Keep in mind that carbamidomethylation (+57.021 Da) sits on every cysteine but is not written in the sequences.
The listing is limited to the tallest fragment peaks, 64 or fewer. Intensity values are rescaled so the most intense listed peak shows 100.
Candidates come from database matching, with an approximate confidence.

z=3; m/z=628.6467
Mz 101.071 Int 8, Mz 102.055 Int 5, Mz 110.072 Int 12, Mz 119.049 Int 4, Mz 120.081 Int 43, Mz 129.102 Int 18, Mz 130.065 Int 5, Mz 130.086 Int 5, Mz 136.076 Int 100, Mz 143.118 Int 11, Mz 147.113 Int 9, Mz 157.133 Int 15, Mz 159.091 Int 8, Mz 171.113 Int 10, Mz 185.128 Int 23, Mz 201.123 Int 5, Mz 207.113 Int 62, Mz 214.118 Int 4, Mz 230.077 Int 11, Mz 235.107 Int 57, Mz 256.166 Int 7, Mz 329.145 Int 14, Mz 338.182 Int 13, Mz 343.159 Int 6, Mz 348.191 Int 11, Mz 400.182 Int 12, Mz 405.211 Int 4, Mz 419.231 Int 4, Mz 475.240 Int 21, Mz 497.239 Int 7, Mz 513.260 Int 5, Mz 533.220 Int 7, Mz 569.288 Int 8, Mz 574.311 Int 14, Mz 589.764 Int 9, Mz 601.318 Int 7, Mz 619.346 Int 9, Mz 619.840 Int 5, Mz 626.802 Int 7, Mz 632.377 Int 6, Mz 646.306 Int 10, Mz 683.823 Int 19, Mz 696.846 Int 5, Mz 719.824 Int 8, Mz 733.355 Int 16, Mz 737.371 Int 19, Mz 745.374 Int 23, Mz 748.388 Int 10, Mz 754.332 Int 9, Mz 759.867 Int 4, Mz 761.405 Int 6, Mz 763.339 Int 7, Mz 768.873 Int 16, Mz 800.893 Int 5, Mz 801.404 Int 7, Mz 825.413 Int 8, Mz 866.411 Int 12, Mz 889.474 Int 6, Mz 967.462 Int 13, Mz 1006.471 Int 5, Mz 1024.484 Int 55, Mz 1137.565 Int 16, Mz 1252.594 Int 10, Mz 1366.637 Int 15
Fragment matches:
m/z 338.182: y2 +RY
m/z 475.240: y3 +H
m/z 574.311: y4 +V
m/z 737.371: y5 +Y
m/z 866.411: y6 +E
m/z 967.462: y7 +T
m/z 1024.484: y8 +G
m/z 1137.565: y9 +L
m/z 569.288: y9(2+)
m/z 1252.594: y10 +D
m/z 626.802: y10(2+)
m/z 1366.637: y11 +N
m/z 683.823: y11(2+)
m/z 733.355: y12(2+) +V
m/z 768.873: y13(2+) +A
m/z 825.413: y14(2+) +I
m/z 235.107: b2 +YA
m/z 348.191: b3 +I
m/z 419.231: b4 +A
m/z 1006.471: y8-18
m/z 759.867: y13-18(2+)
m/z 207.113: a2
m/z 143.118: internal AV-28
m/z 157.133: internal AI-28
m/z 171.113: internal AV
m/z 185.128: internal AI
m/z 214.118: internal VN
m/z 230.077: internal ND
m/z 256.166: internal AIA
m/z 329.145: internal VND
m/z 343.159: internal NDL
m/z 400.182: internal AVND
m/z 102.055: imm E
m/z 110.072: imm H
m/z 136.076: imm Y
Match: YAIAVNDLGTEYVHRY - almost certain
Formula: C86H126N22O26; Monoisotopic mass: 1882.9214 Da; Explained intensity: 71%; Backbone bonds with an ion: 13 of 15; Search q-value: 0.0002; Protein match: Glutaminase kidney isoform, mitochondrial (GLS, O94925); Position in protein: 293-308; Taxon: Homo sapiens; Precursor neutral mass: 1882.918 Da; Peptide ends: one end was not made by the enzyme; Residues the ladder does not order: Y1-A2, R15-Y16

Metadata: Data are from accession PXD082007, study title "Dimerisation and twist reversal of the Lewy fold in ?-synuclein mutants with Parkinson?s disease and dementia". Source organism: Homo sapiens. Sample conditions: material: brain; extract: sarkosyl-insoluble fraction; method: label-free LC-MS/MS, Q Exactive Plus. For digestion, trypsin was used. Peptide fragmentation: HCD.